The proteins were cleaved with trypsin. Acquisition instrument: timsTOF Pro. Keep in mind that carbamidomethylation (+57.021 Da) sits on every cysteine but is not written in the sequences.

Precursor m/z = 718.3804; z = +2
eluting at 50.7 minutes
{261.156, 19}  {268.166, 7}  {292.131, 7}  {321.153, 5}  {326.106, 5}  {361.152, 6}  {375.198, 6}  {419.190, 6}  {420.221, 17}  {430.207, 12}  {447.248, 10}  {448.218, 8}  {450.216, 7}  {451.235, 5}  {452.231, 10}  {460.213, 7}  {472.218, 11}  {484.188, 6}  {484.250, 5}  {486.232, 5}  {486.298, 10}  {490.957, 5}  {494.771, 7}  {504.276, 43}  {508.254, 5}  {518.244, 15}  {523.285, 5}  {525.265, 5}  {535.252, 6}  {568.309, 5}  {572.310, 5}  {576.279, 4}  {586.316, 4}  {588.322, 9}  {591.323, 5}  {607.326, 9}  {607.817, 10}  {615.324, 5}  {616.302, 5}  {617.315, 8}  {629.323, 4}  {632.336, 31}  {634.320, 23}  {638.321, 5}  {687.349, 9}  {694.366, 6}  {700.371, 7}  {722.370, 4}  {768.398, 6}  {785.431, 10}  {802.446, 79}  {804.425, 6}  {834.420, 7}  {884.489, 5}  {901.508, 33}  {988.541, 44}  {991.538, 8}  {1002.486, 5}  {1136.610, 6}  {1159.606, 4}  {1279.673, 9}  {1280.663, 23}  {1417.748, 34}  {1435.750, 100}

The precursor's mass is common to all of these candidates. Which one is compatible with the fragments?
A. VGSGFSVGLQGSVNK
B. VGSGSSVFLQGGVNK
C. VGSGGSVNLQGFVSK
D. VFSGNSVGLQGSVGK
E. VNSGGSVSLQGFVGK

Selected: A, VGSGFSVGLQGSVNK.

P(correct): 0.99
Annotation:
y2	261.156
y5	504.276
y6	632.336
y8	802.446
y9	901.508
y10	988.541
y10 2+	494.771
y11 2+	568.309
y13	1279.673
b5	448.218
b6	535.252
b7	634.320
b9	804.425
y9-NH3	884.489
b5-H2O	430.207
b7-H2O	616.302
a5	420.221
precursor	1435.750
int. SGF	292.131